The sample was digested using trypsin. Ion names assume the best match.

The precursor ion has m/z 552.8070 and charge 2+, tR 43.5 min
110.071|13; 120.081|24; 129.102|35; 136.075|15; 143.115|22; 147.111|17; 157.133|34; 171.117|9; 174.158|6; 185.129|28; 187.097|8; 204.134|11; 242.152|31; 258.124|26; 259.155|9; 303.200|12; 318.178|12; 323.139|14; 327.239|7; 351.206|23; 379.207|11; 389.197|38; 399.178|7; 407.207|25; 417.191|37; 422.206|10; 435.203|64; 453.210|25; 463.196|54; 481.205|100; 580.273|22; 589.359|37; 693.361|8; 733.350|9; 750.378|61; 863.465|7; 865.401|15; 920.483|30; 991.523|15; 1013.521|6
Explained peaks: 147.111 (y1 +K) | 204.134 (y2 +G) | 318.178 (y3 +N) | 580.273 (y5 +FD) | 693.361 (y6 +L) | 750.378 (y7 +G) | 863.465 (y8 +I) | 920.483 (y9 +G) | 991.523 (y10 +A) | 185.129 (b2 +LA) | 242.152 (b3 +G) | 129.102 (y1-H2O) | 733.350 (y7-NH3) | 157.133 (a2) | 120.081 (immonium F)
Likeliest peptide: LAGIGLFDNGK 99%
PTMs: none
Theoretical neutral mass: 1103.5975 Da
Share of listed intensity explained: 37%
Bond coverage: 9 of 10
Residues the ladder does not order: F7-D8